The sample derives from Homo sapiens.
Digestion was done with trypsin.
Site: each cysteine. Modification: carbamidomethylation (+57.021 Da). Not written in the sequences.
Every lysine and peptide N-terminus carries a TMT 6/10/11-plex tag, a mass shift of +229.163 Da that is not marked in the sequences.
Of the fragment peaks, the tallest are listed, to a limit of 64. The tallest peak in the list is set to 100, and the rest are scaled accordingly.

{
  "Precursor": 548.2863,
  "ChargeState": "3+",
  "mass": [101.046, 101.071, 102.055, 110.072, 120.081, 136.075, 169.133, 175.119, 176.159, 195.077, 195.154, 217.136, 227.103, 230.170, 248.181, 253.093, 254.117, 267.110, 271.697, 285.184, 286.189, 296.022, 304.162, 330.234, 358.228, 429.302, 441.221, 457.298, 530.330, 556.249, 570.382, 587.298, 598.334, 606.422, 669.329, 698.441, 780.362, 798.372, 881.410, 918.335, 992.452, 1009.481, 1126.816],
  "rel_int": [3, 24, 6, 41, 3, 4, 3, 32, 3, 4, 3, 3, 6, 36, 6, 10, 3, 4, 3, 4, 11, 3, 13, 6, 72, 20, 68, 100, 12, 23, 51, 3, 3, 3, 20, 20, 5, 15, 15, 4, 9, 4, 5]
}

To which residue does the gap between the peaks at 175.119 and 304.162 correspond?
The spacing comes out at 129.043. That corresponds to glutamate (E), residue mass 129.043.

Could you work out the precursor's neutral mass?
The expression (m/z − 1.00728) × 3 evaluates to 1641.837 Da.

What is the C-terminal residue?
It is arginine (R).

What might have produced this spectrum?
#1 QVIQM(ox)ELDHER, 0.99

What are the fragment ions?
y1 175.119; y2 304.162; y3 441.221; y4 556.249; y5 669.329; y6 798.372; b1 358.228; b2 457.298; b3 570.382; b4 698.441; y6-H2O 780.362; y7-CH4SO 881.410; a1 330.234; a2 429.302; int. DH 253.093; int. HE 267.110; imm(Q) 101.071; imm(E) 102.055; imm(H) 110.072; intact tag 230.170

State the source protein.
Mitogen-activated protein kinase 8 (MAPK8, P45983), residues 117 to 127; the same sequence is also encoded elsewhere (other genes: 1).